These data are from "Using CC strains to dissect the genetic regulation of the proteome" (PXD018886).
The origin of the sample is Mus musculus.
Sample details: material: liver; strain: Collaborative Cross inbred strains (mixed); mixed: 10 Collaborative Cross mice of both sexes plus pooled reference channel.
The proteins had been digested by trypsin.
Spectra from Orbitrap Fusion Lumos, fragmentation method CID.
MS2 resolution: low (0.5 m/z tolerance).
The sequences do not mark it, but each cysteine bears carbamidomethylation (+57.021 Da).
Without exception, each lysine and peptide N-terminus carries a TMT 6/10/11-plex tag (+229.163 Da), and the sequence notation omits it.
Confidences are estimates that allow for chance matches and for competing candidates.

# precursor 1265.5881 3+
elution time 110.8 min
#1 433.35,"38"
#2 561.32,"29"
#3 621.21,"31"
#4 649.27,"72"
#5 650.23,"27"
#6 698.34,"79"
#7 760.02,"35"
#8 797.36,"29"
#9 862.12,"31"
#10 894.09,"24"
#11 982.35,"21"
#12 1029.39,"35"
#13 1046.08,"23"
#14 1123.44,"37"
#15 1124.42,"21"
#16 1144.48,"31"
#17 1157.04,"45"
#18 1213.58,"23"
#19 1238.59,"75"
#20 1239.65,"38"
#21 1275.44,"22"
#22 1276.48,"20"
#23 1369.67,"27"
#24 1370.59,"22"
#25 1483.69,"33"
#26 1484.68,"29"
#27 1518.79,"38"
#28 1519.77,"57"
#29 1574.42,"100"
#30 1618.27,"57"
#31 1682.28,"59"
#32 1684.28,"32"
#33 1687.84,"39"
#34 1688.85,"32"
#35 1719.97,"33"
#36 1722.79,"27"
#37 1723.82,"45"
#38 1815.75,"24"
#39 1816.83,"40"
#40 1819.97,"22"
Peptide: QAGYPFTEDMNGFQQEGFGWMDMTVHQGK, probability 0.99
PTMs: only the fixed ones; Chemical formula: C163[13C]8H246N40[15N]2O50S3; Monoisotopic mass: 3793.7369 Da; Bonds covered: 16 of 28; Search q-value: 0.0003; Species: Mus musculus; Order not shown by the fragments: Q1-Y4, P5-E8, G12-F13, Q15-E16, G17-F18, G19-W20, M23-T24, G28-K29
Peak annotations: y2 433.35, y3 561.32, y4 698.34, y5 797.36, y7 1029.39, y8 1144.48, y9 1275.44, y11 1518.79, y11^2 760.02, y13 1722.79, y13^2 862.12, y18^2 1157.04, y19^2 1213.58, b4 649.27, b8 1123.44, b9 1238.59, b10 1369.67, b11 1483.69, b13 1687.84, b14 1815.75, b4+i 650.23, b8+i 1124.42, b9+i 1239.65, y9+i 1276.48, b10+i 1370.59, b11+i 1484.68, b13+i 1688.85